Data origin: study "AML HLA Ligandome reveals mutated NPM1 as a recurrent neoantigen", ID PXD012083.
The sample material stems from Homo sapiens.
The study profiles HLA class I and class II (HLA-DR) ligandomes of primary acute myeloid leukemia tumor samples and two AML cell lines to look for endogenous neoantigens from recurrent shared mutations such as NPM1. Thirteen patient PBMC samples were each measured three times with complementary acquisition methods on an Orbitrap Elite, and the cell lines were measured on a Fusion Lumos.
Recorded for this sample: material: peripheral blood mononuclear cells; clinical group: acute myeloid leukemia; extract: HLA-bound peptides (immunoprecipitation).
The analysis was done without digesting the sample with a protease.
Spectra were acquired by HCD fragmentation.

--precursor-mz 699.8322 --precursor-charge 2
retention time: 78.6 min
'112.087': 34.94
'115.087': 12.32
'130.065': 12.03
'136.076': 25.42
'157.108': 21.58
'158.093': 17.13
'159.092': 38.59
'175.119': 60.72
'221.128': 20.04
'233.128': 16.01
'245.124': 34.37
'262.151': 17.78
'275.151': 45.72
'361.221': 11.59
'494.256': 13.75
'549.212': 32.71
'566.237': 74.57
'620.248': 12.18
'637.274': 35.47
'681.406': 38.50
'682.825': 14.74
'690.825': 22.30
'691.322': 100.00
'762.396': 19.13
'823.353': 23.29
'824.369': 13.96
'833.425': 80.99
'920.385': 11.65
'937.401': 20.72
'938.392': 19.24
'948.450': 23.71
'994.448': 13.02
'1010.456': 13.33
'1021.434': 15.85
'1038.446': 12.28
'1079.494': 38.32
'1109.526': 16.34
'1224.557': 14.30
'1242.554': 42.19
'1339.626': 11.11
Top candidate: RYMDAWNTVSR - 0.99
Molecular formula: C60H91N19O18S
Theoretical neutral mass: 1397.6510 Da
Mass error: -0.8 ppm
Explained intensity: 78%
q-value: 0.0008
Stretches of unproven order: none
Annotation:
'112.087': 34.94 immonium R-NH3
'115.087': 12.32 unassigned
'130.065': 12.03 unassigned
'136.076': 25.42 immonium Y
'157.108': 21.58 y1-H2O
'158.093': 17.13 y1-NH3
'159.092': 38.59 immonium W
'175.119': 60.72 y1
'221.128': 20.04 unassigned
'233.128': 16.01 unassigned
'245.124': 34.37 y2-NH3
'262.151': 17.78 y2
'275.151': 45.72 unassigned
'361.221': 11.59 y3
'494.256': 13.75 unassigned
'549.212': 32.71 b4-NH3
'566.237': 74.57 b4
'620.248': 12.18 b5-NH3
'637.274': 35.47 b5
'681.406': 38.50 unassigned
'682.825': 14.74 unassigned
'690.825': 22.30 parent-H2O 2+
'691.322': 100.00 parent-NH3 2+
'762.396': 19.13 y6
'823.353': 23.29 b6
'824.369': 13.96 unassigned
'833.425': 80.99 y7
'920.385': 11.65 b7-NH3
'937.401': 20.72 b7
'938.392': 19.24 unassigned
'948.450': 23.71 y8
'994.448': 13.02 unassigned
'1010.456': 13.33 a8
'1021.434': 15.85 b8-NH3
'1038.446': 12.28 b8
'1079.494': 38.32 y9
'1109.526': 16.34 unassigned
'1224.557': 14.30 b10
'1242.554': 42.19 y10
'1339.626': 11.11 unassigned